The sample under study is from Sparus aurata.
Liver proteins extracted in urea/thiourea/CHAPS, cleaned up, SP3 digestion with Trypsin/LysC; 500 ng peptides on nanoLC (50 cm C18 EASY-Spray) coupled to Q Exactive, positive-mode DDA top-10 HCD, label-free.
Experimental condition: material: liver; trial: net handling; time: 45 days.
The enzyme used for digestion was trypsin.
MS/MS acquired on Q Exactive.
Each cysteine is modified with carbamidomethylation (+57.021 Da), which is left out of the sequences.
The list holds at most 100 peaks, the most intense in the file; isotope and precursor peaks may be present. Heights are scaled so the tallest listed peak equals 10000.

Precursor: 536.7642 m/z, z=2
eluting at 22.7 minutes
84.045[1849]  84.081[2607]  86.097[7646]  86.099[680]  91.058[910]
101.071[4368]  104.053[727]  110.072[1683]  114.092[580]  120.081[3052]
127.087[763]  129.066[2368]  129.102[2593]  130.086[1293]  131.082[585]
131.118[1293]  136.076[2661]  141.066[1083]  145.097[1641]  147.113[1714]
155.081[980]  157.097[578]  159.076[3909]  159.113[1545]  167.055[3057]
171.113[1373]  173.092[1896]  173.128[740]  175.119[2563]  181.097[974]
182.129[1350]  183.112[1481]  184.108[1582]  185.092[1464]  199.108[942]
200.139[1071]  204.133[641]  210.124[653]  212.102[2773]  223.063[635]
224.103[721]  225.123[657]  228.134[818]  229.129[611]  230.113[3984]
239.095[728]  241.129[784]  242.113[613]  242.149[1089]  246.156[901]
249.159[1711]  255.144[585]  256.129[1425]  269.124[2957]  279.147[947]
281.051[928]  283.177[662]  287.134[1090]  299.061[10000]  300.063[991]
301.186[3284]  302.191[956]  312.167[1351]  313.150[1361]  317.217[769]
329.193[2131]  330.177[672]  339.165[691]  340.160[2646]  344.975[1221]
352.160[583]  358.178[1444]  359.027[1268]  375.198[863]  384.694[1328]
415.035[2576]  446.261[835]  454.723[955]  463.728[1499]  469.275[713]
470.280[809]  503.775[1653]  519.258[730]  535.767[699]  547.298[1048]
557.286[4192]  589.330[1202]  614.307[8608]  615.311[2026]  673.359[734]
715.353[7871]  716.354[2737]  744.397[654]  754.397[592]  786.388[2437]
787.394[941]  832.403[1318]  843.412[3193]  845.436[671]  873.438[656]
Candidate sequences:
- GATGATGPMGPR, probability 99%
Modifications: none; Chemical formula: C43H73N15O15S; Calculated monoisotopic mass: 1071.5131 Da; Error: +0.7 ppm; Measured neutral mass: 1071.514 Da; Order not shown by the fragments: G1-A2, P8-M9, G10-P11
Peaks accounted for: 101.07 is a2, 104.05 is imm(M), 129.07 is b2, 175.12 is y1, 212.10 is b3-H2O, 230.11 is b3, 255.14 is y2-NH3, 256.13 is int TGP, 269.12 is b4-H2O, 287.13 is b4, 312.17 is y3-NH3, 329.19 is y3, 340.16 is b5-H2O, 384.69 is y8-H2O++, 463.73 is y10-H2O++, 557.29 is y5, 614.31 is y6, 615.31 is y6 isotope, 715.35 is y7, 716.35 is y7 isotope, 786.39 is y8, 787.39 is y8 isotope, 843.41 is y9